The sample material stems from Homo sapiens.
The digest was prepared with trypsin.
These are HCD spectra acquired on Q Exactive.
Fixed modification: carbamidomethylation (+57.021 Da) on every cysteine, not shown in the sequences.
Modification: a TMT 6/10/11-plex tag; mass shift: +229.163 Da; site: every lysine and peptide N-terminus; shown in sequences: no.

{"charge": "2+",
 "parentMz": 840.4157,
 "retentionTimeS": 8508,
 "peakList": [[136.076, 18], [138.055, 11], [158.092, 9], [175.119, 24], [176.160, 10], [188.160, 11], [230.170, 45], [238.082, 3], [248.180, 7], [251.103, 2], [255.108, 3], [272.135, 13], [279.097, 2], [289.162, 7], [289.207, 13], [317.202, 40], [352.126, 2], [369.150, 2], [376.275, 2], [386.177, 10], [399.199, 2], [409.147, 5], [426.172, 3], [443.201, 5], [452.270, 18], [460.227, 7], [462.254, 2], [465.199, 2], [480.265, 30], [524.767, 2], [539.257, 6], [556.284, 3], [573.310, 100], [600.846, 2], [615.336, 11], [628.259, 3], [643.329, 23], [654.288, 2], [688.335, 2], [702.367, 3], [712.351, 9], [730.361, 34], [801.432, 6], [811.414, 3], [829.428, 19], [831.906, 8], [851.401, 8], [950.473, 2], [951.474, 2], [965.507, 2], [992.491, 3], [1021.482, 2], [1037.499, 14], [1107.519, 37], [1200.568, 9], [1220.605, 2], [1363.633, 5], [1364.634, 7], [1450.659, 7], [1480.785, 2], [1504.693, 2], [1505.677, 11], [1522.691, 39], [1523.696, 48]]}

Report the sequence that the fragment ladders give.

The precursor has m/z 840.4157 and charge 2+, which gives a neutral mass of 1678.817 Da.

The y ladder begins at 19.018 (water plus a proton) and is read from the C-terminus:
y1 175.119: +156.101 = R
y2 289.162: +114.043 = N
y4 460.227: +171.065 = tentatively G + N, order unknown
y5 573.310: +113.083 = L/I
y6 688.335: +115.025 = D
y7 851.401: +163.066 = Y
y8 950.473: +99.072 = V
y9 1037.499: +87.026 = S
y10 1200.568: +163.069 = Y
y11 1363.633: +163.065 = Y
End of the y ladder to MH+: 316.19 = S with the terminal +229.16

b series, N-terminal residue first, counted from a proton (1.007):
b1 317.202: +316.195 = S with the terminal +229.16
b2 480.265: +163.063 = Y
b3 643.329: +163.064 = Y
b4 730.361: +87.032 = S
b5 829.428: +99.067 = V
b6 992.491: +163.063 = Y
b7 1107.519: +115.028 = D
b8 1220.605: +113.086 = L/I

These steps get as far as SYYSVYDL(171.065 Da)NR, leaving the gaps open. L stands for leucine or isoleucine, which have the same mass.

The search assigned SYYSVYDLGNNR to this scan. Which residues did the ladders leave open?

171.065 Da is GN, whose residues add up to 171.064.
The whole peptide comes to 1678.815 Da, against 1678.817 measured.

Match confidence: confident
Interpreted peaks: 136.076 imm(Y), 158.092 y(1)-NH3, 175.119 y(1), 230.170 tag ion, 251.103 internal YS, 272.135 y(2)-NH3, 279.097 internal YD, 289.162 y(2), 289.207 a(1), 317.202 b(1), 386.177 y(3)-NH3, 399.199 internal LGNN, 443.201 y(4)-NH3, 452.270 a(2), 460.227 y(4), 462.254 b(2)-H2O, 465.199 internal SVYD, 480.265 b(2), 556.284 y(5)-NH3, 573.310 y(5), 615.336 a(3), 643.329 b(3), 688.335 y(6), 702.367 a(4), 712.351 b(4)-H2O, 730.361 b(4), 801.432 a(5), 811.414 b(5)-H2O, 829.428 b(5), 831.906 p-NH3^2, 851.401 y(7), 950.473 y(8), 951.474 y(8)+i, 992.491 b(6), 1037.499 y(9), 1107.519 b(7), 1200.568 y(10), 1220.605 b(8), 1363.633 y(11), 1364.634 y(11)+i